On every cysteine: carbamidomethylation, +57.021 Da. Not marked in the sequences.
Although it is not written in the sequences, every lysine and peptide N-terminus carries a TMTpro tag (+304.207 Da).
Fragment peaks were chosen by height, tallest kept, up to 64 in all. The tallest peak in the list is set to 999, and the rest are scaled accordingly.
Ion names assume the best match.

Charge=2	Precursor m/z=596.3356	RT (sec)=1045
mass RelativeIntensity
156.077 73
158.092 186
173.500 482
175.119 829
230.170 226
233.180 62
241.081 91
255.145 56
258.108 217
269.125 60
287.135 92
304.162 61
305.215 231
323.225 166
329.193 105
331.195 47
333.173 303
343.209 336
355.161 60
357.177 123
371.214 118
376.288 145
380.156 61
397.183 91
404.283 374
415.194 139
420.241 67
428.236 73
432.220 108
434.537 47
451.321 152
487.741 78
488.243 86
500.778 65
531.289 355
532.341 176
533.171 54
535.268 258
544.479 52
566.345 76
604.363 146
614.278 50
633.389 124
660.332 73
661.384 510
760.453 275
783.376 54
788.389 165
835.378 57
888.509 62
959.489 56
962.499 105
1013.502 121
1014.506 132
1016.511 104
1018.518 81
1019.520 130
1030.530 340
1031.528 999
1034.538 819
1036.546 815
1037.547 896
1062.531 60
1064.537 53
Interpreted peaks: 175.119 is y1, 304.162 is y2, 432.220 is y3, 531.289 is y4, 660.332 is y5, 788.389 is y6, 404.283 is b1, 532.341 is b2, 661.384 is b3, 760.453 is b4, 888.509 is b5, 158.092 is y1-NH3, 287.135 is y2-NH3, 415.194 is y3-NH3, 376.288 is a1, 633.389 is a3, 357.177 is internal-QEV, 305.215 is tag ion
What it could be:
1. VQEVQER - near certain, 99%
Molecular formula: C44[13C]7H87N13[15N]2O17; Monoisotopic mass: 1190.6580 Da; Precursor mass error: -1.1 ppm; Backbone bonds with an ion: 6 of 6; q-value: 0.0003; Order taken from the database: none

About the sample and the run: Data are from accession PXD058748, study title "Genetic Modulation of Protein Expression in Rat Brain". The sample was sourced from Rattus norvegicus. The sample: material: whole brain. Digestion protease: trypsin. Fragmentation by HCD; spectra measured on Orbitrap Fusion.